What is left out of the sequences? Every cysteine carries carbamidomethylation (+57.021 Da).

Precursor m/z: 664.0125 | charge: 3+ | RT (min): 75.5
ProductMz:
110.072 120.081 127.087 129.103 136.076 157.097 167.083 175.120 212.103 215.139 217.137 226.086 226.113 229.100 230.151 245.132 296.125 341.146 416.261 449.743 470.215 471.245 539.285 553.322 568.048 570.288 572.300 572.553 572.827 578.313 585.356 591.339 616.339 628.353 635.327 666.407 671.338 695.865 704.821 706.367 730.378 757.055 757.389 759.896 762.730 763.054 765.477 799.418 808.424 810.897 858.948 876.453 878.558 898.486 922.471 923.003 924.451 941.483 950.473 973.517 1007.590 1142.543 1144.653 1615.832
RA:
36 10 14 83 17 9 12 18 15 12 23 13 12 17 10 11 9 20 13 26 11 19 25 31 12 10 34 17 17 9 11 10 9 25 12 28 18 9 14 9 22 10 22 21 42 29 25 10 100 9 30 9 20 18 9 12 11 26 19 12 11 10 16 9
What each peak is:
- F immonium, 120.081
- y1, 175.120
- a2, 217.137
- b2, 245.132
- y8^2, 471.245
- b5, 591.339
- y5, 628.353
- b13^2, 730.378
- y6, 757.389
- y8-NH3, 924.451
- y8, 941.483
- b8, 950.473
Best match: MIAKFPFDVPSEPK[Carbamyl]NAR (confidence 90%)
PTMs: carbamylation on K14
Molecular formula: C90H140N24O25S
Precursor error: +0.7 ppm
Measured neutral mass: 1989.016 Da
Residues the ladder does not order: M1-I2, A3-F5, P6-D8, P10-S11, K14-A16

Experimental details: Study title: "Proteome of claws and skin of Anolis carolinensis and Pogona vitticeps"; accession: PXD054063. The study's record names Anolis carolinensis and Pogona vitticeps. Conditions of this sample: material: back skin. Protein digestion was performed with trypsin. Acquisition: HCD on Orbitrap Exploris 480.